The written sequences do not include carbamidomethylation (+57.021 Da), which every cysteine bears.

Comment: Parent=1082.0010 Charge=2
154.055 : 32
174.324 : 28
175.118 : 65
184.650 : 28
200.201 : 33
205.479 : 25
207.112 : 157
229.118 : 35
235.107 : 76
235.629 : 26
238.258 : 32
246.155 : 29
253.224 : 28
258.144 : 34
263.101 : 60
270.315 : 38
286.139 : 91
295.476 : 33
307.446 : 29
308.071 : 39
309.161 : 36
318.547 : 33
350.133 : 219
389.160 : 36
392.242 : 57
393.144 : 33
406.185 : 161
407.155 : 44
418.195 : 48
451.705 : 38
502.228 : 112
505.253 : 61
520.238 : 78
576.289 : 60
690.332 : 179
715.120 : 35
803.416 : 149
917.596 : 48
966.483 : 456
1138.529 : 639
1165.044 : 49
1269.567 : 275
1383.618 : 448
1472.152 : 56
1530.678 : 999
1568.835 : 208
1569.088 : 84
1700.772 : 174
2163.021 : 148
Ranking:
- SFDLGIFNMGDYINAVCAR [0.99]
Mods: only the fixed ones | Elemental formula: C95H143N25O29S2 | Calculated mass: 2161.9925 Da | Mass error: -2.3 ppm | Bonds covered: 16 of 18 | From protein: Alpha-1,4 glucan phosphorylase (A0A3Q0KNL7) | Protein's organism: Schistosoma mansoni | Neutral mass: 2161.987 Da | Residues the ladder does not order: S1-F2, G10-D11
Fragment ions: 175.118 -> y1+; 207.112 -> a2+; 229.118 -> int(DL); 235.107 -> b2+; 246.155 -> y2+; 263.101 -> int(FD); 286.139 -> int(DLG); 350.133 -> b3+; 389.160 -> y3-NH3+; 406.185 -> y3+; 502.228 -> b5-H2O+; 505.253 -> y4+; 520.238 -> b5+; 576.289 -> y5+; 690.332 -> y6+; 803.416 -> y7+; 966.483 -> y8+; 1138.529 -> y10+; 1269.567 -> y11+; 1383.618 -> y12+; 1530.678 -> y13+; 1700.772 -> y15+

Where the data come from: Sample from Schistosoma mansoni. Sample conditions: material: esophageal fragment of adult worm; time: adult, 45 days after mouse infection. Proteins were proteolysed with trypsin. Which instrument? Q Exactive HF.